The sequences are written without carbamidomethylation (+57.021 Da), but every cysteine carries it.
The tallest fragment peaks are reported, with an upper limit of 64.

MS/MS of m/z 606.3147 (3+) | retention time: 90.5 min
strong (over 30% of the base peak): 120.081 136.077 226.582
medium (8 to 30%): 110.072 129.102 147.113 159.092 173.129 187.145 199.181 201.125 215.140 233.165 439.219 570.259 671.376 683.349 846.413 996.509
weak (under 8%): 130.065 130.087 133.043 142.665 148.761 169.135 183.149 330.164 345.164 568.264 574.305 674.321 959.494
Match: LSELACLALYLMYEK (0.99)
Mods: only the fixed ones
Elemental formula: C83H133N17O24S2
Precursor error: +4.0 ppm
Explained intensity: 36%
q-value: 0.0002
Order not shown by the fragments: L1-S2, L4-C6, L7-A8, Y13-E14
Annotated peaks: 136.077: imm(Y) | 129.102: y1-H2O | 846.413: y6 | 147.113: y1 | 570.259: y4 | 683.349: y5 | 439.219: y3 | 173.129: a2 | 201.125: b2 | 959.494: y7 | 130.087: y1-NH3 | 133.043: imm(C(cam)) | 674.321: b6 | 330.164: b3

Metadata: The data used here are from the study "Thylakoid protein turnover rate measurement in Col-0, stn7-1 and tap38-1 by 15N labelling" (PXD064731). Organism of origin: Arabidopsis thaliana. Sample conditions: strain: Col-0; genotype: wild type; treatment: 15N metabolic labelling. Enzyme: trypsin. Spectra were acquired by HCD fragmentation; the instrument was Orbitrap Exploris 240.